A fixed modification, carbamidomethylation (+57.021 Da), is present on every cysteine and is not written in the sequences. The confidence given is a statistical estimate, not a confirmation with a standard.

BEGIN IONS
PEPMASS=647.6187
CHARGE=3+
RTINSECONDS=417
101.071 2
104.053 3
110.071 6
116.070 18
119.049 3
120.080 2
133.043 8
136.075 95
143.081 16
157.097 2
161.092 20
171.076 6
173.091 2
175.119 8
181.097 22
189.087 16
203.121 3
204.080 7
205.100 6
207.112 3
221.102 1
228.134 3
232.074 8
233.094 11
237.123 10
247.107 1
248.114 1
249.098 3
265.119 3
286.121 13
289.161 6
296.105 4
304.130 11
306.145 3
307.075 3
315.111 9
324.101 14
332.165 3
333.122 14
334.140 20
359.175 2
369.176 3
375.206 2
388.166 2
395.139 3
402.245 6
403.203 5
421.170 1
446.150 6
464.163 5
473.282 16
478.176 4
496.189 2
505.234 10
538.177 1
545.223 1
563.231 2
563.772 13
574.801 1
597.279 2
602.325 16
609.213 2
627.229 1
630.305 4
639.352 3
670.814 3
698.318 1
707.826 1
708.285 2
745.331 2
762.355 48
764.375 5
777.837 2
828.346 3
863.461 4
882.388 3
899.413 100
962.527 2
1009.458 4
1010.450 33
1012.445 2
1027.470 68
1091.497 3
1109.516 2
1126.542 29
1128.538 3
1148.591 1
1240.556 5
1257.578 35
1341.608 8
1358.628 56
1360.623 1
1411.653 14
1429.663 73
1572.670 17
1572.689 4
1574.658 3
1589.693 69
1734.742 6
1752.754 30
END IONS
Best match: STYCATMVQHCEALNR
Chance of being right: 99%
Modified residues: only the fixed ones
Precursor error: +0.2 ppm
Share of listed intensity explained: 87%
Bond coverage: 14 of 15
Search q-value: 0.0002
Peak assignments:
899.413: y7
136.075: immonium Y
1429.663: y12
1589.693: y13
1027.470: y8
1358.628: y11
762.355: y6
1257.578: y10
1010.450: y8-17
1752.754: y14
1126.542: y9
334.140: b3-18
161.092: a2
1572.670: y13-17
473.282: y4
602.325: y5
189.087: b2
333.122: int(CAT)
1411.653: y12-18
324.101: int(YC)
286.121: int(ATM-18)
563.772: y9(2+)
233.094: int(TM)
304.130: int(ATM)
237.123: int(TY-28)
505.234: y8-18(2+)
315.111: int(CAT-18)
1341.608: y11-17
232.074: int(CA)
133.043: immonium C(cam)
175.119: y1
204.080: int(CA-28)
289.161: y2
1734.742: y14-18
205.100: int(TM-28)
171.076: b2-18
110.071: immonium H
402.245: y3
1240.556: y10-17
464.163: int(CATM)
403.203: int(ATMV)
296.105: int(YC-28)
1009.458: y8-18
332.165: int(TMV)
265.119: int(TY)
104.053: immonium M
670.814: y11-18(2+)
228.134: int(VQ)
882.388: y7-17
395.139: int(YCA)
173.091: int(AT)
496.189: int(TYCA)
359.175: int(MVQ)
101.071: immonium Q
1109.516: y9-17
745.331: y6-17
247.107: int(TY-18)

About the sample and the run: Digestion enzyme: trypsin. MS used: Orbitrap Fusion Lumos.